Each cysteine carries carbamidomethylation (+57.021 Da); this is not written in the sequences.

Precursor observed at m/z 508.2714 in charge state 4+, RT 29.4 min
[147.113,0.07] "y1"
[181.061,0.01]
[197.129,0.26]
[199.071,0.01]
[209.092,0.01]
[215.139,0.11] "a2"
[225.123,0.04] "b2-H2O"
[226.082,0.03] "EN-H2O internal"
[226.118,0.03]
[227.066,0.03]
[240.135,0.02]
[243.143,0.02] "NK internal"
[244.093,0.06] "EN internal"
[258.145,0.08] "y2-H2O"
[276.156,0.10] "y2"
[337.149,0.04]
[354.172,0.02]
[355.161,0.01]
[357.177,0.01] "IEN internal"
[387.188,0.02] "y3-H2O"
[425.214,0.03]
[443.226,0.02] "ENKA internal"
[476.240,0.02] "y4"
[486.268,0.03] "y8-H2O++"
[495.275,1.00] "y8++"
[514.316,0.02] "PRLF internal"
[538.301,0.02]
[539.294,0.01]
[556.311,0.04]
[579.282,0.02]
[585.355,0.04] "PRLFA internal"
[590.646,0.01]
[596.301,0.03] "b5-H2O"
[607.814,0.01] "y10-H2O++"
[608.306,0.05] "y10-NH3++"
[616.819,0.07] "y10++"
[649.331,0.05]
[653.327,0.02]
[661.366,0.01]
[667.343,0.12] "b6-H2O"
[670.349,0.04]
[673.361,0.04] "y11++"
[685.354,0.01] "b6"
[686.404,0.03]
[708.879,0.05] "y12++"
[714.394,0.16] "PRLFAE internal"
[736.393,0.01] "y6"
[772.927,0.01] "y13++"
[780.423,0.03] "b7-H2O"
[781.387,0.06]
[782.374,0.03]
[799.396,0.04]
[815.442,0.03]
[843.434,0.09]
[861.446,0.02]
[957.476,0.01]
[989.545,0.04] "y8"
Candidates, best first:
1. EIENKAIQDPRLFAEEK, probability 99%
PTMs: none
Molecular formula: C89H144N24O30
Error: +4.2 ppm
Backbone bonds with an ion: 9 of 16
Neutral mass: 2029.056 Da

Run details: Taxonomy: Homo sapiens. Sample details: material: breast milk. Proteins were cut into peptides with trypsin. Fragmentation | HCD.